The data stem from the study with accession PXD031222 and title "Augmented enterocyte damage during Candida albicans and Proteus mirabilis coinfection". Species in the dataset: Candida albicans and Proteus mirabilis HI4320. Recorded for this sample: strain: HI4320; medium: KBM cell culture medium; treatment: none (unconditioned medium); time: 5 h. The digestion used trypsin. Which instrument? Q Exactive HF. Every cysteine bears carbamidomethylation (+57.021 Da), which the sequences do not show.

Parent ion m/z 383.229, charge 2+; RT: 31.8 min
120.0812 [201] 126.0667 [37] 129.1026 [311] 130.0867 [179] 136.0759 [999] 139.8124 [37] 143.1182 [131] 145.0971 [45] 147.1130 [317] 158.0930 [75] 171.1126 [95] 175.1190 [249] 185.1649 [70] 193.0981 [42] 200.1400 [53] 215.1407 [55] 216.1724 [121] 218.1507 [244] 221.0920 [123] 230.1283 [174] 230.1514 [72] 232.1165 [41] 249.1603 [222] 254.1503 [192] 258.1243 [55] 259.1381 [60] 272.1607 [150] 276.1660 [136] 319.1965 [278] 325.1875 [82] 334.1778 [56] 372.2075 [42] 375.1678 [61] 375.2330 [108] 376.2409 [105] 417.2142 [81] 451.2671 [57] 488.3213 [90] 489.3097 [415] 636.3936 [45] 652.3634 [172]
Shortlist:
#1 IYGLTAK	0.99
PTMs: none | Calculated monoisotopic mass: 764.4432 Da | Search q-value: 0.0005 | Observed mass: 764.443 Da
Labelled peaks:
- y1-H2O, 129.1026
- y1-NH3, 130.0867
- immonium Y, 136.0759
- internal GL-CO, 143.1182
- y1, 147.1130
- internal GL, 171.1126
- internal YG-CO, 193.0981
- y2-H2O, 200.1400
- internal LT, 215.1407
- y2, 218.1507
- internal YG, 221.0920
- a2, 249.1603
- internal GLT-H2O, 254.1503
- internal GLT, 272.1607
- y3, 319.1965
- b3, 334.1778
- y5, 489.3097
- y6, 652.3634